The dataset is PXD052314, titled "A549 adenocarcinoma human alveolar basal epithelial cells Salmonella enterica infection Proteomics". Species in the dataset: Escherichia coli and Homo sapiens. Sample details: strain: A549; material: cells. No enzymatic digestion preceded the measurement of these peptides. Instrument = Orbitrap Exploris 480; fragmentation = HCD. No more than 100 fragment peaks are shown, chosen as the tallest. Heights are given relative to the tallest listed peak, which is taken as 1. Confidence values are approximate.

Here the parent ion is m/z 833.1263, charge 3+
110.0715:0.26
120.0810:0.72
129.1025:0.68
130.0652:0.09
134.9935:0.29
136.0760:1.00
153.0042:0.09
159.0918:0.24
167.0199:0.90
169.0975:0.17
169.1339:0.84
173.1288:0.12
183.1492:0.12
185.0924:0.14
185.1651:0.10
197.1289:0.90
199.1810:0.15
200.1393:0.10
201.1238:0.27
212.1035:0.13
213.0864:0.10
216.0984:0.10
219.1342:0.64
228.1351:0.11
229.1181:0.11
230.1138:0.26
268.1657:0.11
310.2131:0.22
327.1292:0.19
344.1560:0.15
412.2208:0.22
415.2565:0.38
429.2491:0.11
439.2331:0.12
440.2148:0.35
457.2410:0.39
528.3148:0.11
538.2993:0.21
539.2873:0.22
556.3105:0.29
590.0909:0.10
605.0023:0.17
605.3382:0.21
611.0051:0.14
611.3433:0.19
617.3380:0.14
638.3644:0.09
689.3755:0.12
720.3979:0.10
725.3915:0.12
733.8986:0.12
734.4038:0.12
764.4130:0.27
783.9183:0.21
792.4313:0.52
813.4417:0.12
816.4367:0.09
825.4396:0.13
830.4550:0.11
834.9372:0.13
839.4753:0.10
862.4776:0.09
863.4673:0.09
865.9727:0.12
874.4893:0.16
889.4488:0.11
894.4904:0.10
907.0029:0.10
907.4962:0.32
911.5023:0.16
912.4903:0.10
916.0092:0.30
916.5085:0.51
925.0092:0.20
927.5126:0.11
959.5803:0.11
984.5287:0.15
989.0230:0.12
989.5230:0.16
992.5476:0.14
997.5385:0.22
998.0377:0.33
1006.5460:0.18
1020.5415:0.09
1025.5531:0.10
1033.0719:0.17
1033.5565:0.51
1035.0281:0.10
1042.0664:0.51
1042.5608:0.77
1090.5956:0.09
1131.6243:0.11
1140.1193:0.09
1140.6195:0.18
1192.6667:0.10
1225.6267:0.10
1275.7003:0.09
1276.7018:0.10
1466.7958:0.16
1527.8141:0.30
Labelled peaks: 219.1342 -> y2 +IS | 415.2565 -> y4 +PV | 230.1138 -> b2 +QT | 344.1560 -> b3 +N | 457.2410 -> b4 +L | 556.3105 -> b5 +V | 816.4367 -> b7 +PY | 1466.7958 -> b12 | 733.8986 -> b12 2+ | 874.4893 -> b15 2+ +PLA | 925.0092 -> b16 2+ +T | 1006.5460 -> b17 2+ +Y | 1042.0664 -> b18 2+ +A | 1090.5956 -> b19 2+ +P | 1140.1193 -> b20 2+ +V | 201.1238 -> y2-H2O | 916.5085 -> y9-H2O | 212.1035 -> b2-H2O | 213.0864 -> b2-NH3 | 327.1292 -> b3-NH3 | 439.2331 -> b4-H2O | 440.2148 -> b4-NH3 | 538.2993 -> b5-H2O | 539.2873 -> b5-NH3 | 725.3915 -> b12-NH3 2+ | 830.4550 -> b14-NH3 2+ | 865.9727 -> b15-NH3 2+ | 916.0092 -> b16-H2O 2+ | 997.5385 -> b17-H2O 2+ | 998.0377 -> b17-NH3 2+ | 1033.5565 -> b18-NH3 2+ | 1131.6243 -> b20-NH3 2+ | 429.2491 -> a4 | 528.3148 -> a5 | 169.0975 -> int(AP) | 169.1339 -> int(VP-CO) | 197.1289 -> int(VP) | 200.1393 -> int(NL-CO) | 216.0984 -> int(TN) | 228.1351 -> int(NL) | 268.1657 -> int(APV) | 310.2131 -> int(LVP) | 110.0715 -> immonium H | 120.0810 -> immonium F | 136.0760 -> immonium Y | 734.4038 -> b12 2+ M+1 | 1042.5608 -> b18 2+ M+1 | 1140.6195 -> b20 2+ M+1
Plausible peptides:
- QTNLVPYPRIHFPLATYAPVIS	0.99
Calculated mass: 2496.3529 Da
Intensity explained: 60%
Cleavages seen: 12 of 21
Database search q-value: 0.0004